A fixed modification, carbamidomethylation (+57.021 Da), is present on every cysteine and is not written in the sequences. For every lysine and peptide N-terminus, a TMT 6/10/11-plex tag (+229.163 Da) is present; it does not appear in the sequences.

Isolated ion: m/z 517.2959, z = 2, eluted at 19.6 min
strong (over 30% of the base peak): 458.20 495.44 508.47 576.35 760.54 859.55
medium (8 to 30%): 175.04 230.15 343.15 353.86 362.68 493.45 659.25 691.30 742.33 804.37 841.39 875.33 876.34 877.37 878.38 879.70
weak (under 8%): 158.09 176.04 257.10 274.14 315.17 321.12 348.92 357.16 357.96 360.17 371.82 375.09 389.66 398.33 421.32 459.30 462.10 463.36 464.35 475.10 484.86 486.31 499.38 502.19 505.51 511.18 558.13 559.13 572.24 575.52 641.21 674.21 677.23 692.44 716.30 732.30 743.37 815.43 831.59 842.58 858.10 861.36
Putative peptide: LDNSTVR, 0.99
PTMs: only the fixed ones
Calculated mass: 1032.5767 Da
Cleavages seen: 6 of 6
Precursor neutral mass: 1032.577 Da
Residues the ladder does not order: none
Assigned peaks: [(175.04, "y1+"), (274.14, "y2+"), (375.09, "y3+"), (462.10, "y4+"), (576.35, "y5+"), (691.30, "y6+"), (343.15, "b1+"), (458.20, "b2+"), (572.24, "b3+"), (659.25, "b4+"), (859.55, "b6+"), (158.09, "y1-NH3+"), (257.10, "y2-NH3+"), (357.16, "y3-H2O+"), (558.13, "y5-H2O+"), (559.13, "y5-NH3+"), (674.21, "y6-NH3+"), (641.21, "b4-H2O+"), (742.33, "b5-H2O+"), (841.39, "b6-H2O+"), (315.17, "a1+"), (732.30, "a5+"), (508.47, "prec-H2O++"), (459.30, "b2+ M+1"), (692.44, "y6+ M+1"), (842.58, "b6-H2O+ M+1")]

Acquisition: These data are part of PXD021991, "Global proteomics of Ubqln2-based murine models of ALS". Species listed for the study: Homo sapiens and Mus musculus. Experimental condition: material: hippocampus; tmt channels: Ubqln2 knockout and wild type littermates mixed; method: TMT10-plex SPS-MS3, Orbitrap Fusion; fraction: 12. The proteins were cleaved with trypsin. Precursors were fragmented using CID. Fragments were measured at unit resolution, so match them within 0.5 m/z.